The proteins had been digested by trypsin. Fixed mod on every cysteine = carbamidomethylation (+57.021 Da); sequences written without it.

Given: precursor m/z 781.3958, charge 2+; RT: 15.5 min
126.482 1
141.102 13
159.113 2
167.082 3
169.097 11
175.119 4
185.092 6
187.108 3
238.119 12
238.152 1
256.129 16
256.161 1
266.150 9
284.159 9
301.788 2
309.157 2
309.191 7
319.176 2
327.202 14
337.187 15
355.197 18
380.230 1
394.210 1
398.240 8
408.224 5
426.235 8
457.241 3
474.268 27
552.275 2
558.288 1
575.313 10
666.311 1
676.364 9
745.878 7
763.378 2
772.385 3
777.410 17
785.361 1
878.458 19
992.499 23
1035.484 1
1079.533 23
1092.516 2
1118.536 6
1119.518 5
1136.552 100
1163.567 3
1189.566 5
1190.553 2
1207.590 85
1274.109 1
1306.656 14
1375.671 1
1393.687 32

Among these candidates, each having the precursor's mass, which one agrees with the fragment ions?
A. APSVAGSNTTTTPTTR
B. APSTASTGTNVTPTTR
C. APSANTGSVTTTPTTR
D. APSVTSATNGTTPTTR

Choose A, APSVAGSNTTTTPTTR. Ion types: b and y; matched: 17 for A, 8 for B, 10 for C and 11 for D.

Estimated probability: 99%
Ion assignments: a2 = 141.102, int(SV-CO) = 159.113, int(PS-H2O) = 167.082, b2 = 169.097, y1 = 175.119, int(PS) = 185.092, int(SV) = 187.108, b3-H2O = 238.119, b3 = 256.129, int(PSV-H2O) = 266.150, int(PSV) = 284.159, a4 = 327.202, b4-H2O = 337.187, b4 = 355.197, a5 = 398.240, b5-H2O = 408.224, b5 = 426.235, y4-NH3 = 457.241, y4 = 474.268, b7-H2O = 552.275, y5-NH3 = 558.288, y5 = 575.313, y6 = 676.364, y15++ = 745.878, precursor-H2O++ = 772.385, y7 = 777.410, y8 = 878.458, y9 = 992.499, y10 = 1079.533, y11-H2O = 1118.536, y11-NH3 = 1119.518, y11 = 1136.552, y12-NH3 = 1190.553, y12 = 1207.590, y13 = 1306.656, y14-H2O = 1375.671, y14 = 1393.687